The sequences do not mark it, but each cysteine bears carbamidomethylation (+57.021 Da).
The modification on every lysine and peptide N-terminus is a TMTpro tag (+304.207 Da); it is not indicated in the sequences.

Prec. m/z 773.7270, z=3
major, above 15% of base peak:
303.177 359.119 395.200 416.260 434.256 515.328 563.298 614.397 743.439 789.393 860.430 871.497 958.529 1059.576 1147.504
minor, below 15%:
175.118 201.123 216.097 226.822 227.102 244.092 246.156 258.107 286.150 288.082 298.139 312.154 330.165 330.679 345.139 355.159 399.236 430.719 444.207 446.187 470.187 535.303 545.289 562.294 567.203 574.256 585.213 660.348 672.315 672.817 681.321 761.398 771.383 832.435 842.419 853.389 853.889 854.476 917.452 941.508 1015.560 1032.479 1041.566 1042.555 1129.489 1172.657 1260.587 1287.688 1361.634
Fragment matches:
175.12	y1
246.16	y2
303.18	y3
416.26	y4
515.33	y5
614.40	y6
743.44	y7
871.50	y8
958.53	y9
1059.58	y10
1172.66	y11
1287.69	y12
434.26	b1
563.30	b2
660.35	b3
789.39	b4
860.43	b5
917.45	b6
1032.48	b7
1147.50	b8
1260.59	b9
1361.63	b10
286.15	y3-NH3
399.24	y4-NH3
854.48	y8-NH3
941.51	y9-NH3
1041.57	y10-H2O
1042.56	y10-NH3
545.29	b2-H2O
771.38	b4-H2O
842.42	b5-H2O
1129.49	b8-H2O
535.30	a2
761.40	a4
832.44	a5
216.10	internal SQ
227.10	internal EP
244.09	internal AGD
258.11	internal QE
288.08	internal GDD
298.14	internal PEA
312.15	internal DIT-H2O
330.17	internal DIT
345.14	internal SQE
355.16	internal PEAG
359.12	internal AGDD
444.21	internal SQEV
446.19	internal TSQE
470.19	internal PEAGD
585.21	internal PEAGDD
Proposed peptides:
1. EEPEAGDDITSQEVVLGAR, 0.99
Modifications: only the fixed ones
Molecular formula: C91[13C]7H160N24[15N]2O38
Theoretical neutral mass: 2318.1562 Da
Cleavages seen: 18 of 18
Protein match: Porin (Bd0459, Q6MQK7)
Neutral mass: 2318.159 Da

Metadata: The sample comes from Bdellovibrio bacteriovorus HD100. The sample: strain: HD100 and K-12 MG1655; material: cell pellet; genotype: wild type; medium: Ca/HEPES buffer. The protein sample was treated with trypsin for digestion. Acquisition instrument: Orbitrap Fusion Lumos.